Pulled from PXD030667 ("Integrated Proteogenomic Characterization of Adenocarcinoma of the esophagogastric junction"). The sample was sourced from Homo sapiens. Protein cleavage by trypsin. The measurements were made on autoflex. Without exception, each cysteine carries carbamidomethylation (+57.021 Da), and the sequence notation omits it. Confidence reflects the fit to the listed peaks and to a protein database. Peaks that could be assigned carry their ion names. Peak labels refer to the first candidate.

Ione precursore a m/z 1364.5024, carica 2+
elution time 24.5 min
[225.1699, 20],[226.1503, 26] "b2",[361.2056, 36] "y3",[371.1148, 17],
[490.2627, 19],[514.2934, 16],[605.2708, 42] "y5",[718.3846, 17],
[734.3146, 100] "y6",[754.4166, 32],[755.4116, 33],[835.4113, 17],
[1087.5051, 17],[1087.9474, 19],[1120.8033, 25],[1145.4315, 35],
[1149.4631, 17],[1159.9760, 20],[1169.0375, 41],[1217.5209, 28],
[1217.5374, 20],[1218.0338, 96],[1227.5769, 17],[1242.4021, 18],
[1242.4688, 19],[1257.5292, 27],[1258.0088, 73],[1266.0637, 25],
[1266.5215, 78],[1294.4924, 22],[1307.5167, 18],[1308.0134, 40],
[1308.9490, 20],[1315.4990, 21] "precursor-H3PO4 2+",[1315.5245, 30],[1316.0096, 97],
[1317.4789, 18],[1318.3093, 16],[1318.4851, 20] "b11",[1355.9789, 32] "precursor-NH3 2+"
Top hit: KPDGVKES[Phospho]TES[Phospho]S[Phospho]NT[Phospho]TIEDEDVK
Assignment confidence: 15%
Next best: KPDGVKES[Phospho]TES[Phospho]S[Phospho]NTT[Phospho]IEDEDVK, 10%; KPDGVKEST[Phospho]ES[Phospho]S[Phospho]NT[Phospho]TIEDEDVK, 5%; KPDGVKES[Phospho]T[Phospho]ESS[Phospho]NT[Phospho]TIEDEDVK, 5%; none of these, 65%
The fragments leave the site open.